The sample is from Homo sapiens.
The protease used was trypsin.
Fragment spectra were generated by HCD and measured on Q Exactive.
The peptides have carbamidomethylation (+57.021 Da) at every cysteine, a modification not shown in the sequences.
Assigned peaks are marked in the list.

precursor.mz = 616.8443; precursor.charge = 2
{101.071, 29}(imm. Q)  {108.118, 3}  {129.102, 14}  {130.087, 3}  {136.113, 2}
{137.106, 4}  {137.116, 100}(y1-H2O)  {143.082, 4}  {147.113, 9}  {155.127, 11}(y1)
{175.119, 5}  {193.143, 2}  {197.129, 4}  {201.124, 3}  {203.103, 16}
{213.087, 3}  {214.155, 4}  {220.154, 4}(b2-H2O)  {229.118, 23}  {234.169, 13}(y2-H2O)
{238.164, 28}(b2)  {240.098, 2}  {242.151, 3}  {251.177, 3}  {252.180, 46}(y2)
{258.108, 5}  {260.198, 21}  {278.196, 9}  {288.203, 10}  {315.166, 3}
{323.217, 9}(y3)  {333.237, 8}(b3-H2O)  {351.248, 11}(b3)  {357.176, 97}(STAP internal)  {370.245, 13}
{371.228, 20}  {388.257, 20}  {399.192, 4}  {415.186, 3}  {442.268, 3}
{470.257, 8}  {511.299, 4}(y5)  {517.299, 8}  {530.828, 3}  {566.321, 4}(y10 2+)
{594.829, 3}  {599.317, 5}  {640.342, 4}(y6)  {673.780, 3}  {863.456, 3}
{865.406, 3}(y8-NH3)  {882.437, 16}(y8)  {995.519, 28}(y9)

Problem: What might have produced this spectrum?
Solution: TK(+8)LNQESTAPK(+8), probability 0.99

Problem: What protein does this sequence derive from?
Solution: Mediator of DNA damage checkpoint protein 1 (MDC1, Q14676), residues 1884 to 1894.

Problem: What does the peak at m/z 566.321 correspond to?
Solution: The annotation at m/z 566.321 is y10 2+, which stands for the last 10 residues (KLNQESTAPK), charge 2+.

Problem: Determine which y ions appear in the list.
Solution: y1, y2, y3, y5, y6, y8, y9 and y10.